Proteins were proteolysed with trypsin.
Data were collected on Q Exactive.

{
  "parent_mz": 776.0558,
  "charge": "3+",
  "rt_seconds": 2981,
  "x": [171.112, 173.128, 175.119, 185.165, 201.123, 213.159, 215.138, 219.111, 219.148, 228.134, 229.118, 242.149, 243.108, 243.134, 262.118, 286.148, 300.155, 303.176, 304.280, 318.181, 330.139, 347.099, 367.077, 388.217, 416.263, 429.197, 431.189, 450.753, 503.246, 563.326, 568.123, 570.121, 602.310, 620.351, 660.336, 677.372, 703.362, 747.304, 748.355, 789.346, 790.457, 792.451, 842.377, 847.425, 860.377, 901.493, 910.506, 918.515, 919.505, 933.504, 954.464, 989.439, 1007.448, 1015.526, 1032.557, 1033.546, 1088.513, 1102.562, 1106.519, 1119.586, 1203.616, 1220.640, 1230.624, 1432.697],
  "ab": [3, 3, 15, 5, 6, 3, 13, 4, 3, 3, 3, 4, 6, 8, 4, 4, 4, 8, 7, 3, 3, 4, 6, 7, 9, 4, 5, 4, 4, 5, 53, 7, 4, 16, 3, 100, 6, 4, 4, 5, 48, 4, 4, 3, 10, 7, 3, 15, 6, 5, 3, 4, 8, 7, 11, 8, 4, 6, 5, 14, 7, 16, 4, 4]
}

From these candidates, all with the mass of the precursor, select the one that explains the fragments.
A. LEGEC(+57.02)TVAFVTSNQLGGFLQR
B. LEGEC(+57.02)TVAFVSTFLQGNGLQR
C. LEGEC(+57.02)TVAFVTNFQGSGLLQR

Which one? A, LEGEC(+57.02)TVAFVTSNQLGGFLQR. b and y ions matched: 18 for A, 12 for B and 12 for C.

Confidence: 0.99
Matched peaks: y1+ (175.12) | y2+ (303.18) | y3+ (416.26) | y4+ (563.33) | y5+ (620.35) | y6+ (677.37) | y7+ (790.46) | y8+ (918.52) | y9+ (1032.56) | y10+ (1119.59) | y11+ (1220.64) | b2+ (243.13) | b3+ (300.16) | b4+ (429.20) | b7+ (789.35) | b8+ (860.38) | b9+ (1007.45) | b10+ (1106.52) | y2-NH3+ (286.15) | y8-NH3+ (901.49) | y9-NH3+ (1015.53) | y10-NH3+ (1102.56) | y11-NH3+ (1203.62) | y11-NH3++ (602.31) | b8-H2O+ (842.38) | b9-H2O+ (989.44) | b10-H2O+ (1088.51) | a2+ (215.14) | int(VA) (171.11) | int(TV-CO) (173.13) | int(TV) (201.12) | int(AF) (219.11) | int(LGG) (228.13) | int(QL) (242.15) | int(NQ) (243.11) | int(GGF) (262.12) | int(VAF) (318.18) | int(SNQ) (330.14) | int(GEC(+57.02)) (347.10) | int(TSNQ) (431.19)